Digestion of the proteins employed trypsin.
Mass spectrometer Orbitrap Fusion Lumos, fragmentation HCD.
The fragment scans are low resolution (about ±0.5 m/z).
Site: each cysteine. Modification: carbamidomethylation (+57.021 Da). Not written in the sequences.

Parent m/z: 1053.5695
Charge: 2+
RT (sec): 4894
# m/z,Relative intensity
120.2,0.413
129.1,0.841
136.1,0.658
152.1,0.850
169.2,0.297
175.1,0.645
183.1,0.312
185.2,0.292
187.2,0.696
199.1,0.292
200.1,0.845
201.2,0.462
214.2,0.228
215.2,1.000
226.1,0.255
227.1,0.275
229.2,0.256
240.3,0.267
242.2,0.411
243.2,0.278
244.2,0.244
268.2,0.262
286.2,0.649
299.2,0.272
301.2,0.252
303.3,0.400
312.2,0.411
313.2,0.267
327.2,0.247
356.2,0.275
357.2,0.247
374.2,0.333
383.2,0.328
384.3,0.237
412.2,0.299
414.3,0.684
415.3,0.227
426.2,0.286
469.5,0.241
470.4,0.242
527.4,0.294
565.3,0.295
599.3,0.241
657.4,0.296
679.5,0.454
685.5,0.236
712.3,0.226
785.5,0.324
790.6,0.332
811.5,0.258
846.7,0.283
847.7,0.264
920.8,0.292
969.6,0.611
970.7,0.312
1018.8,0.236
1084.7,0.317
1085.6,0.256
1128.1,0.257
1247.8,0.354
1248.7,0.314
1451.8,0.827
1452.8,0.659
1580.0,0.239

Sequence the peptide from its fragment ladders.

The precursor sits at m/z 1053.5695 with charge 2+, so the neutral mass is 2105.124 Da.

Take water plus a proton (19.018) as the start and read the y series from the C-terminus:
y1 175.1: +156.1 = R
y2 303.3: +128.2 = K/Q
y3 374.2: +70.9 = A
y? 657.4: +283.2 = a gap (could be P + W, in either order)
y? 785.5: +128.1 = K/Q
y? 969.6: +184.1 = a gap (could be A + L/I, or P + S, in either order)
y? 1084.7: +115.1 = D
y? 1247.8: +163.1 = Y
y? 1451.8: +204.0 = a gap (could be F + G, or G + M(+15.99), in either order)
y? 1580.0: +128.2 = K/Q
Whole peptide (MH+) minus the last y ion: 526.1 = an unread stretch

With a proton (1.007) as the starting point, the b ladder from the N-terminus reads:
b2 215.2: +214.2 = a gap (could be D + V, or L/I + T, in either order)
b3 286.2: +71.0 = A
b4 414.3: +128.1 = K/Q
b5 527.4: +113.1 = L/I
b7 712.3: +184.9 = a gap (could be A + N, or G + K/Q, in either order)

From b 712.3, y 1451.8 and the neutral mass: 57.0 = G
From b 712.3, y 1247.8 and the neutral mass: 147.0 = F

These singly charged ions give only part of the sequence: <gap 214.2>A(K/Q)L(K/Q)GFYD<gap 184.1>(K/Q)<gap 283.2>A(K/Q)R. L = Leu or Ile.

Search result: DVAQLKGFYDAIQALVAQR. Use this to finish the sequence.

214.2: DV, 214.095 by calculation
184.1: AI, 184.121 by calculation
283.2: ALV, 283.190 by calculation
The whole peptide comes to 2105.127 Da, against 2105.124 measured.

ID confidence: 0.99
Peak annotations:
120.2: Imm-F
136.1: Imm-Y
175.1: y1
187.2: a2
215.2: b2
268.2: b3-H2O
286.2: b3
303.3: y2
356.2: y3-H2O
374.2: y3
414.3: b4
415.3: b4 M+1
527.4: b5
657.4: y6
712.3: b7
785.5: y7
790.6: y14++
969.6: y9
970.7: y9 M+1
1084.7: y10
1085.6: y10 M+1
1247.8: y11
1248.7: y11 M+1
1451.8: y13
1452.8: y13 M+1
1580.0: y14